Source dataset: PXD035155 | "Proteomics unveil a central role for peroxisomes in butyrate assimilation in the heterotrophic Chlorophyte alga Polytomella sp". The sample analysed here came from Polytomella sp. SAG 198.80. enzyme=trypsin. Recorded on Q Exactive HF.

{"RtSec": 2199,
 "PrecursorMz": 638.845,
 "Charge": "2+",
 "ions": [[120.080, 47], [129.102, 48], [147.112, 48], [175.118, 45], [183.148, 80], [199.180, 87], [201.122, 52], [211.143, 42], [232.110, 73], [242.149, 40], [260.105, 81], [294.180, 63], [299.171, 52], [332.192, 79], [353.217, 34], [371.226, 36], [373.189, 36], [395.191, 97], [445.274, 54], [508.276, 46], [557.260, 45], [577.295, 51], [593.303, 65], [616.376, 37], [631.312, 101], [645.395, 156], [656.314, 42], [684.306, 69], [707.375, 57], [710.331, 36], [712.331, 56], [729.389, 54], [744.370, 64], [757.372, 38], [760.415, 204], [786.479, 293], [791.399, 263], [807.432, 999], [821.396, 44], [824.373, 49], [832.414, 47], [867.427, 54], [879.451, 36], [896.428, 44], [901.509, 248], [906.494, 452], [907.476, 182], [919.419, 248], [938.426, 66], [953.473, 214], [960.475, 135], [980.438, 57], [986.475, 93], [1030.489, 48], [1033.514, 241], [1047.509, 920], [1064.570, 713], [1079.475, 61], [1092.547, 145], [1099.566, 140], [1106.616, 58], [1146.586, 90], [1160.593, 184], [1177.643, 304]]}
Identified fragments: 147.112 -> y1 +K, 332.192 -> y3 +NA, 445.274 -> y4 +I, 645.395 -> y6 +SL, 760.415 -> y7 +D, 907.476 -> y8 +F, 1092.547 -> y10 +NA, 299.171 -> b3 +IAN, 832.414 -> b8, 129.102 -> y1-H2O, 201.122 -> y2-NH3, 1146.586 -> y11-NH3, 120.080 -> immonium F
Proposed peptide: IANAFDSLINAK
Probability: 0.90
PTMs: none; Calculated mass: 1275.6823 Da; Intensity explained: 14%; Bonds covered: 8 of 11; Protein match: Mitogen-activated protein kinase (PPAR00522_LOCUS16205, A0A7S0VBZ4); Position in protein: 75-86; Measured neutral mass: 1275.675 Da; Order not fixed by the main ion series: I1-A2, S7-L8, N10-A11